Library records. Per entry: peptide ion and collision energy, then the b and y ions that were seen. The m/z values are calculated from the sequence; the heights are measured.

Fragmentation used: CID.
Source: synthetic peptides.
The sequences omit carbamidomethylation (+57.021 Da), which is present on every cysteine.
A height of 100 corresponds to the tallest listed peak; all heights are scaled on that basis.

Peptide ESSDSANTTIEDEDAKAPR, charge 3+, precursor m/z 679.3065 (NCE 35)
343.21 6 y3
451.22 8 y8²⁺
471.30 3 y4
506.17 3 b5
515.74 33 y9²⁺
542.34 8 y5
572.29 33 y10²⁺
622.81 50 y11²⁺
673.33 14 y12²⁺
730.35 67 y13²⁺
765.87 100 y14²⁺
809.39 61 y15²⁺
866.90 19 y16²⁺
910.42 36 y17²⁺

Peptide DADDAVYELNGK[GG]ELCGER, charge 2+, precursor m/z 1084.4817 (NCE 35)
302.10 1 b3
361.18 12 y3
417.13 6 b4
488.16 27 b5
521.21 40 y4
587.23 30 b6
588.77 8 y9²⁺
634.30 41 y5
645.32 7 y10²⁺
703.32 2 b12²⁺
709.84 3 y11²⁺
750.29 17 b7
763.34 66 y6
767.84 1 b13²⁺
791.37 25 y12²⁺
824.38 1 b14²⁺
840.90 9 y13²⁺
876.42 22 y14²⁺
879.34 28 b8
904.39 3 b15²⁺
932.90 2 b16²⁺
933.94 5 y15²⁺
991.45 9 y16²⁺
992.42 50 b9
997.43 3 b17²⁺
1005.48 27 y7
1062.50 100 y8
1106.46 3 b10
1163.49 7 b11
1176.54 90 y9
1289.63 66 y10
1405.62 7 b12
1418.67 53 y11
1534.67 4 b13
1581.73 79 y12
1647.75 5 b14
1680.80 8 y13
1807.78 4 b15
1993.84 4 b17

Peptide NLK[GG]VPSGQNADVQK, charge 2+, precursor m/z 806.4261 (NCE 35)
374.24 2 y3
470.27 15 b3
489.27 1 y4
560.30 1 y5
569.34 42 b4
674.35 3 y6
692.86 18 y12²⁺
733.37 1 b13²⁺
749.40 7 y13²⁺
859.43 2 y8
938.51 1 b8
946.46 2 y9
1043.51 100 y10
1123.59 1 b10
1142.58 27 y11
1238.61 3 b11
1337.68 2 b12
1465.74 1 b13

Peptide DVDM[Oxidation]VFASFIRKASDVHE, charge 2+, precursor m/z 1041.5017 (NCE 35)
384.19 23 y3
586.25 15 y5
657.28 15 y6
753.89 8 y13²⁺
785.38 15 y7
794.34 15 b7
803.42 15 y14²⁺
876.94 69 y15²⁺
934.45 15 y16²⁺
941.48 31 y8
967.98 100 b17²⁺
983.99 31 y17²⁺
1054.56 15 y9
1141.52 15 b10
1201.63 15 y10
1288.66 31 y11
1297.62 8 b11
1359.70 38 y12
1425.72 15 b12
1496.76 15 b13
1506.77 23 y13
1698.82 46 b15
1797.88 31 b16

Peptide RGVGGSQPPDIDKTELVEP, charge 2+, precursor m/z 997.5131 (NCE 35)
514.27 3 b6
642.33 75 b7
654.34 1 b13²⁺
687.36 3 y6
704.86 3 b14²⁺
739.38 5 b8
740.88 2 y13²⁺
769.38 8 b15²⁺
815.45 13 y7
825.93 10 b16²⁺
875.46 29 b17²⁺
890.95 7 y17²⁺
930.48 10 y8
939.98 100 b18²⁺
951.46 22 b10
1043.56 5 y9
1064.55 16 b11
1179.58 16 b12
1307.67 3 b13
1352.69 4 y12
1408.72 1 b14
1537.76 2 b15

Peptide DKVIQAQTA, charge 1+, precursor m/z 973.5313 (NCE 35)
319.16 1 y3
343.20 3 b3
390.20 2 y4
456.28 8 b4
518.26 14 y5
584.34 23 b5
631.34 15 y6
655.38 64 b6
730.41 4 y7
783.44 86 b7
858.50 26 y8
884.48 100 b8

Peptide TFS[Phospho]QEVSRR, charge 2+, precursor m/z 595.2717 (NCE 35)
175.12 7 y1
249.12 11 b2
259.16 2 y4²⁺
323.69 5 y5²⁺
331.22 4 y2
387.71 100 y6²⁺
416.12 3 b3
418.25 21 y3
471.21 98 y7²⁺
508.22 4 b8²⁺
517.32 26 y4
544.75 13 y8²⁺
646.36 12 y5
673.22 5 b5
772.29 4 b6
774.42 15 y6
941.42 5 y7
1015.42 11 b8

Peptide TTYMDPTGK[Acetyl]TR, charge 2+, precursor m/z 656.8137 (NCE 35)
203.10 2 b2
276.17 7 y2
302.67 2 y5²⁺
366.17 17 b3
408.71 2 y7²⁺
446.27 3 y3
474.23 1 y8²⁺
497.21 11 b4
503.29 7 y4
555.77 71 y9²⁺
604.34 4 y5
606.29 3 y10²⁺
612.23 51 b5
701.39 100 y6
709.29 1 b6
810.33 4 b7
816.42 66 y7
867.36 2 b8
947.46 35 y8
1037.46 9 b9
1110.52 19 y9
1138.51 3 b10